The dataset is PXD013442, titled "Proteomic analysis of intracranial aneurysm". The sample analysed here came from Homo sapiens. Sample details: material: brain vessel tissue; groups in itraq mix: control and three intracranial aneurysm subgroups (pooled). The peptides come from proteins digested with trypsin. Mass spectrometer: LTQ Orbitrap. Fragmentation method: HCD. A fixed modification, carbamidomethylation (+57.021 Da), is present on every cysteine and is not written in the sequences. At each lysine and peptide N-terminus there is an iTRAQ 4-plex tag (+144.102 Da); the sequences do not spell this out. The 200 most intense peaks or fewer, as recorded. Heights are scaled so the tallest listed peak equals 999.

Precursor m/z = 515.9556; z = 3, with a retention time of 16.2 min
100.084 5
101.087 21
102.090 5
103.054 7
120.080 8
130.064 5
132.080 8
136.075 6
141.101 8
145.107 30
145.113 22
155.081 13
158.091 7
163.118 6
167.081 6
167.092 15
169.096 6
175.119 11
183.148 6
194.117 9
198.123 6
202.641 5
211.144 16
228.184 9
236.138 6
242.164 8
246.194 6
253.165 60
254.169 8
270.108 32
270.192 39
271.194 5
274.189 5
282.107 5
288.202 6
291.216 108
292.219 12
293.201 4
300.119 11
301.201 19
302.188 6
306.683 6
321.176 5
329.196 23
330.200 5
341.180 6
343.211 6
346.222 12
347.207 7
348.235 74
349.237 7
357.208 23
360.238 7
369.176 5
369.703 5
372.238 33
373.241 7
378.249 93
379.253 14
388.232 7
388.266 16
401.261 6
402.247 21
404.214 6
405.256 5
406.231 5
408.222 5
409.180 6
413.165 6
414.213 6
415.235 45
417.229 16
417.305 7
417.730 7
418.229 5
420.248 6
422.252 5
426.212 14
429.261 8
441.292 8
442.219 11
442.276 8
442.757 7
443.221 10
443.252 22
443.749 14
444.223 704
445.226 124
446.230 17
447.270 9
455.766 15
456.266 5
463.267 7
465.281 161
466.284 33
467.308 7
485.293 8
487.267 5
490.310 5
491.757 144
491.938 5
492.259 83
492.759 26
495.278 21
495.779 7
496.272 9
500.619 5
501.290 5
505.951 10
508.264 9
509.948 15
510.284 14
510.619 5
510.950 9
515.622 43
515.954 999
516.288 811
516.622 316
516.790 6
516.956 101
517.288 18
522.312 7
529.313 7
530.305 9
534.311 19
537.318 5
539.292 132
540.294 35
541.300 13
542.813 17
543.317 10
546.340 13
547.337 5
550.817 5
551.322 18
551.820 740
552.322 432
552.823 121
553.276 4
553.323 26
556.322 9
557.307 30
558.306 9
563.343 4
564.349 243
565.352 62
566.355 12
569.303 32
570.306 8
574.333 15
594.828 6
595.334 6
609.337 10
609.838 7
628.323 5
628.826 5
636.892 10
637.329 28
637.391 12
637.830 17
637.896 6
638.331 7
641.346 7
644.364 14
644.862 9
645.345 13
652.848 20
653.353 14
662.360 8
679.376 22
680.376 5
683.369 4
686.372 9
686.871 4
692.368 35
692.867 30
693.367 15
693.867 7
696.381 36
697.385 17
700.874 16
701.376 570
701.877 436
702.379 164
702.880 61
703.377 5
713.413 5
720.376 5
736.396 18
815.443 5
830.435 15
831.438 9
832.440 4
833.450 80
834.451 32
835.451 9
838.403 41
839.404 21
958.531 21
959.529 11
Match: PSDLRPGDVSSK
Est. probability: 0.99
Lower-ranked matches: none
Elemental formula: C60[13C]6H112N18[15N]2O22
Theoretical neutral mass: 1544.8402 Da
Precursor mass error: +3.1 ppm
Backbone bonds with an ion: 11 of 11
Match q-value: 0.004
Source protein: Caldesmon (CALD1, Q05682)
Residues: 764-775
Observed mass: 1544.845 Da
Residues whose order the peaks leave open: none
Matched peaks: parent+++ (515.954) | parent+++ M+1 (516.288) | y9++ (551.820) | b3 (444.223) | y9++ M+1 (552.322) | parent+++ M+2 (516.622) | y4 (564.349) | y3 (465.281) | b8++ (491.757) | b4-H2O (539.292) | b3 M+1 (445.226) | y9++ M+2 (552.823) | y1 (291.216) | parent+++ M+3 (516.956) | y2 (378.249) | b8++ M+1 (492.259) | y7 (833.450) | y4 M+1 (565.352) | internal LR (270.192) | b5-NH3 (696.381) | b4-H2O M+1 (540.294) | y3 M+1 (466.284) | y7 M+1 (834.451) | internal PGD (270.108) | b4 (557.307) | y9++ M+3 (553.323) | b8++ M+2 (492.759) | b5++ (357.208) | b2 (329.196) | y5 (679.376) | y8++ (495.278) | y11++ (652.848) | a2 (301.201) | y6 (736.396) | b3 M+2 (446.230) | y9-H2O++ (542.813) | b5-NH3 M+1 (697.385) | y7++ (417.229) | parent-H2O+++ (509.948) | parent-H2O+++ M+1 (510.284) | y2 M+1 (379.253) | y11++ M+1 (653.353) | b3-H2O (426.212) | y4-H2O (546.340) | internal PG (155.081) | b4-H2O M+2 (541.300) | y1 M+1 (292.219) | y4 M+2 (566.355) | y10++ (609.337) | y9-H2O++ M+1 (543.317) | b4 M+1 (558.306) | parent-H2O+++ M+3 (510.950) | y7 M+2 (835.451) | y3-H2O (447.270) | b1 (242.164) | y10++ M+1 (609.838) | a4 (529.313) | y2-H2O (360.238) | y8++ M+1 (495.779) | y7++ M+1 (417.730) | y7-H2O (815.443) | b2 M+1 (330.200) | y7++ M+2 (418.229) | internal PGDV (369.176) | internal LR M+1 (271.194) | y7-H2O++ (408.222) | b11++ (628.323) | parent-H2O+++ M+2 (510.619) | b11++ M+1 (628.826) | b5 (713.413) | y1-NH3 (274.189) | y5 M+1 (680.376)